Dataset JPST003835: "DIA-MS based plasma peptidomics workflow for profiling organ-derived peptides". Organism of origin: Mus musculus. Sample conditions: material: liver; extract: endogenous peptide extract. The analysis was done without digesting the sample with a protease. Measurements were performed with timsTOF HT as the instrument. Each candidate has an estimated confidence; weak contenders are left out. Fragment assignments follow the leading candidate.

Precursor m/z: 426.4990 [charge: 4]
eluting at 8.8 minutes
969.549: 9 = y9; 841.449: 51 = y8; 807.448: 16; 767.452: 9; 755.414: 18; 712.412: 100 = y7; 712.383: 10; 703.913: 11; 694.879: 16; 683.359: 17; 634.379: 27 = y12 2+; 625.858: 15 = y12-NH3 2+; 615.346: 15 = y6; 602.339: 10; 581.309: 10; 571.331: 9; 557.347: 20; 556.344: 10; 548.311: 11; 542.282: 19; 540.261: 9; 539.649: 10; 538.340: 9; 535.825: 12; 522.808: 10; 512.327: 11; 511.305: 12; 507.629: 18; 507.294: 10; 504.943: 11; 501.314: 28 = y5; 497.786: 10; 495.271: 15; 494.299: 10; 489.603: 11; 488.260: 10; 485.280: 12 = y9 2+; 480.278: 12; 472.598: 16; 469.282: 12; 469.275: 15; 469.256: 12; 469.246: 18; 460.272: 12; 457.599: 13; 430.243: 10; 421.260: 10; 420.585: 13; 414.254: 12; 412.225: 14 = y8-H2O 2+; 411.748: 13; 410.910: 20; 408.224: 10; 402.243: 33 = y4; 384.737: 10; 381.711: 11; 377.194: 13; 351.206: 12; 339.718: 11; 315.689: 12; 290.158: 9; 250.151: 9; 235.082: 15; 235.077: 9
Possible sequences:
1. ALNHGLKKEPNVARVG (prob. 90%)
Modifications: none
Monoisotopic mass: 1701.9638 Da
Precursor mass error: +1.8 ppm
Intensity explained: 32%
Bond coverage: 7 of 15
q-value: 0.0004
Organism: Mus musculus
Measured neutral mass: 1701.967 Da
Stretches of unproven order: A1-H4, G5-K7, A13-G16